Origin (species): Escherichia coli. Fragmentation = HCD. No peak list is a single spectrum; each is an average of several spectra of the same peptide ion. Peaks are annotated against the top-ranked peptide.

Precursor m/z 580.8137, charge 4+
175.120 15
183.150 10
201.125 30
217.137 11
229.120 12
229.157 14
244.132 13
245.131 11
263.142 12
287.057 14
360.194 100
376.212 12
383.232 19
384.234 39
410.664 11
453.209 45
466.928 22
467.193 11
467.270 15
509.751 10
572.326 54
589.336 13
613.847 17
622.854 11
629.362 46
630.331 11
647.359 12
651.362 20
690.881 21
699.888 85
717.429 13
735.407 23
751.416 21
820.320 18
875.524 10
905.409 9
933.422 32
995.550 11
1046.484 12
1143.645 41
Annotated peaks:
175.120 y1+
201.125 a2+
229.120 b2+
466.928 y13+++
467.270 y13+++ 13C
572.326 y10++
589.336 y5+
613.847 y11-H2O++
622.854 y11++
651.362 y12++
690.881 y13-H2O++
699.888 y13++
717.429 y6+
735.407 y14++
1143.645 y10+
Putative peptide: DIVHC[Carbamidomethyl]LIAPGTPLSEKEVSVR - 99%
Modifications: carbamidomethylation on C5 | Molecular formula: C101H170N28O32S | Explained intensity: 43% | Protein match: HTH-type transcriptional repressor RspR (rspR, P0ACM2) | Residues: 24-44 | Species: Escherichia coli